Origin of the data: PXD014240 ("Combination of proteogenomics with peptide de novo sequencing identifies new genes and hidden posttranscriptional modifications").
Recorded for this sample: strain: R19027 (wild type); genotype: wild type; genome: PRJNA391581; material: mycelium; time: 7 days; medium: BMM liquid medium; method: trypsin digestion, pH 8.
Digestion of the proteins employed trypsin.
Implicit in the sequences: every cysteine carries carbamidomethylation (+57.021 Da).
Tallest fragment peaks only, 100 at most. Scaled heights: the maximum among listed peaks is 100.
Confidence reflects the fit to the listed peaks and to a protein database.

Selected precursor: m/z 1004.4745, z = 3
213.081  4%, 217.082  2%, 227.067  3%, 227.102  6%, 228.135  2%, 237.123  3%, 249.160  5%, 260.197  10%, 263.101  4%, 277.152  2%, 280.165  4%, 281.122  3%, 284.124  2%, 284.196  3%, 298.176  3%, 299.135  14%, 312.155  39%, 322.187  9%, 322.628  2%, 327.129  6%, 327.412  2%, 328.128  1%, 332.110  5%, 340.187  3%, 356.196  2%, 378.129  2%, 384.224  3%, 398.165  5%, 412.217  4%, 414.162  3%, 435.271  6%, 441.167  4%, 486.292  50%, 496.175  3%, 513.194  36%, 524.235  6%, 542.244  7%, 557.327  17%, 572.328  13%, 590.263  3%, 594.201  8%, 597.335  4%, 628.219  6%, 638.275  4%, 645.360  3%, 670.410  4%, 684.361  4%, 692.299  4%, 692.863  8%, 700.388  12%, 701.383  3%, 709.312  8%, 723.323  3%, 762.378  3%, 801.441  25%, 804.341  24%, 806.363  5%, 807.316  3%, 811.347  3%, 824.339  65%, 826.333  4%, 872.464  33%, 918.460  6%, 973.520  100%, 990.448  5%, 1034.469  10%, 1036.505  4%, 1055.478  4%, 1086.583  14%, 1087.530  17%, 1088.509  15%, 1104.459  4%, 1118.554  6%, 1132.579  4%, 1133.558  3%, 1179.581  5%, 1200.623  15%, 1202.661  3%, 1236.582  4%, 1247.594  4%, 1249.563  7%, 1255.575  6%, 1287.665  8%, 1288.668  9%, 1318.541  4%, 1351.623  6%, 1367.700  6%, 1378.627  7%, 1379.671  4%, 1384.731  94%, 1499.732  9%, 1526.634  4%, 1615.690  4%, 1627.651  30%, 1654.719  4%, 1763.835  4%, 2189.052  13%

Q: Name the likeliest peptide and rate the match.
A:
1. PVDPDNADPISEDFDPSNITATQHLFR: very strong

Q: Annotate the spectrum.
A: 217.082 [int SE], 228.135 [int NI], 263.101 [int DF], 280.165 [int PIS-H2O], 281.122 [int PSN-H2O], 284.124 [int ADP], 298.176 [int PIS], 299.135 [int PSN], 312.155 [b3], 322.187 [y2], 327.129 [int PDN], 332.110 [int SED], 378.129 [int DFD], 398.165 [int PDNA], 412.217 [int PSNI], 414.162 [int DPSN], 435.271 [y3], 513.194 [int PDNAD], 524.235 [b5], 542.244 [int PISED], 572.328 [y4], 638.275 [b6], 684.361 [y12-NH3++], 692.863 [y12++], 700.388 [y5], 709.312 [b7], 801.441 [y6], 807.316 [b8-NH3], 824.339 [b8], 872.464 [y7], 973.520 [y8], 1034.469 [b10], 1287.665 [y11], 1288.668 [y11 isotope], 1367.700 [y12-NH3], 1384.731 [y12], 1499.732 [y13], 1627.651 [b15]

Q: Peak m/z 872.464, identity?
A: Ion: y7. m/z: 872.464. Corresponds to the last 7 residues (ATQHLFR), charge 1+.

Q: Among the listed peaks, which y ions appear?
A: y2, y3, y4, y5, y6, y7, y8, y11, y12 and y13.

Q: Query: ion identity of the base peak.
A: Ion: y8. m/z: 973.520. Corresponds to the last 8 residues (TATQHLFR), charge 1+.

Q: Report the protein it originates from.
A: CipC-like antibiotic response protein (SMACR_04397, A0A8S8ZT46), residues 24 to 50.